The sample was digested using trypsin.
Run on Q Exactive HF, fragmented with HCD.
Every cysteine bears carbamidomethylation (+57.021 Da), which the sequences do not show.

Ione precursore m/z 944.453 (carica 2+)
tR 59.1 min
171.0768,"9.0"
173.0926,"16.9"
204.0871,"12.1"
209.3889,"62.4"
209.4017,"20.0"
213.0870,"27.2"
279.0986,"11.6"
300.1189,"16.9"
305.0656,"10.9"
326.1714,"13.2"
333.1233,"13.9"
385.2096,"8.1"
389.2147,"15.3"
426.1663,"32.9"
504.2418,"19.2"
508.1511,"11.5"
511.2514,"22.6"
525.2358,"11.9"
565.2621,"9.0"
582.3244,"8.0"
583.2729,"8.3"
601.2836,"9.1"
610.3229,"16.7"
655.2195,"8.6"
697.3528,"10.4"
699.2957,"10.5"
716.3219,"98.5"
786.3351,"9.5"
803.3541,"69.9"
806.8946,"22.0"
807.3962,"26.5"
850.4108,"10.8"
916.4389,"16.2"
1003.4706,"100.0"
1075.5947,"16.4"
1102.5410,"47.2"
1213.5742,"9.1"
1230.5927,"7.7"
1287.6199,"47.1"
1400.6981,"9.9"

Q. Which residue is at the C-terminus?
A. Lysine, i.e. K.

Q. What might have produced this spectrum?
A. TSSPDLGQVSLSPDDNQK (99%)

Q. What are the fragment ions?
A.
389.2147 → y3 +NQK
504.2418 → y4 +D
716.3219 → y6 +PD
803.3541 → y7 +S
916.4389 → y8 +L
1003.4706 → y9 +S
1102.5410 → y10 +V
1230.5927 → y11 +Q
1287.6199 → y12 +G
1400.6981 → y13 +L
806.8946 → y15++ +PD
850.4108 → y16++ +S
601.2836 → b6
699.2957 → y6-NH3
786.3351 → y7-NH3
1213.5742 → y11-NH3
171.0768 → b2-H2O
583.2729 → b6-H2O
213.0870 → internal PD
300.1189 → internal SPD
326.1714 → internal PDL
385.2096 → internal SLSP
511.2514 → internal PDLGQ
610.3229 → internal PDLGQV
807.3962 → y15++ M+1

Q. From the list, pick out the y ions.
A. y3, y4, y6, y7, y8, y9, y10, y11, y12, y13, y15 and y16.

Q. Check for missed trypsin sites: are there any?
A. Missed cleavages: none.

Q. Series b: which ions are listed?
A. b6.

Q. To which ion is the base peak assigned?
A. The peak at m/z 1003.4706 is y9: the last 9 residues (SLSPDDNQK), charge 1+.